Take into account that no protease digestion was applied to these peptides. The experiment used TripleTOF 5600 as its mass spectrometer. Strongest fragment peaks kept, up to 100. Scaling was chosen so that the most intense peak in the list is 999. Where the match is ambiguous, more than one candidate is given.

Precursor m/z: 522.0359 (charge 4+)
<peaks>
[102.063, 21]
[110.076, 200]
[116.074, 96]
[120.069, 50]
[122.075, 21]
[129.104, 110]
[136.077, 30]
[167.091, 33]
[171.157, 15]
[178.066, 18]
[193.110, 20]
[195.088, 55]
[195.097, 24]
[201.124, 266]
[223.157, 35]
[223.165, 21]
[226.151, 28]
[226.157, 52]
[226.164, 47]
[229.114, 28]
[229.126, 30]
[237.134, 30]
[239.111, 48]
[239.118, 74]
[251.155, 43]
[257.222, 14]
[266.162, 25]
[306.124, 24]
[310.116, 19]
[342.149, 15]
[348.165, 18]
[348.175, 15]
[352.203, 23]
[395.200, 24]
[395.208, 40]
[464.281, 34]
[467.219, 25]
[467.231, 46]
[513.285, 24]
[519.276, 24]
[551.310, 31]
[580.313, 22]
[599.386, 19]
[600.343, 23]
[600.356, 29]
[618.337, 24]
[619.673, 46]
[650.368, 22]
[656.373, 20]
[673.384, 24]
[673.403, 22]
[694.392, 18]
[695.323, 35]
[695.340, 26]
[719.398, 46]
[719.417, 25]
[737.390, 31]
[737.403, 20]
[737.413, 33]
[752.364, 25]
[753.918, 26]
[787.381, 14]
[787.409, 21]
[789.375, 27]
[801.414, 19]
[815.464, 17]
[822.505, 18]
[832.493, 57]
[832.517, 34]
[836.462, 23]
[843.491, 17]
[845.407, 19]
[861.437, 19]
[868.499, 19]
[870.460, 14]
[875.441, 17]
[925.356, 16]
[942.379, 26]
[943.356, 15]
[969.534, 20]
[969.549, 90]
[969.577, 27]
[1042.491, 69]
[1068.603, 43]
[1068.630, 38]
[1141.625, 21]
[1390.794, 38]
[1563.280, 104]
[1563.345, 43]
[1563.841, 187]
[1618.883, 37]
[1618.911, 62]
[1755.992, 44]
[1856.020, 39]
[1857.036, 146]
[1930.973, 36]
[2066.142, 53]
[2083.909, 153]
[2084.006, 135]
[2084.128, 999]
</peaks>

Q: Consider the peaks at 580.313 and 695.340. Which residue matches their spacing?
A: A difference of 115.027 is observed; it matches aspartate (D), residue mass 115.027.

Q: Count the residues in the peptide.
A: Residues: 18.

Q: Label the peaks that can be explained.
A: 201.124 a2 | 229.114 b2 | 348.175 b6^2+ | 467.219 b4 | 580.313 b5 | 618.337 b16^3+ | 619.673 y16^3+ | 695.340 b6 | 719.398 y6 | 752.364 b7 | 815.464 y7-NH3 | 832.493 y7 | 969.549 y8 | 1068.603 y9 | 1390.794 y12 | 1618.911 y14 | 1755.992 y15 | 1857.036 y16

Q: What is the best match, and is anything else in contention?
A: DITHLDGHKVHISRDKIT
Confidence: 0.99

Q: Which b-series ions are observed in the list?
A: b2, b4, b5, b6, b7 and b16.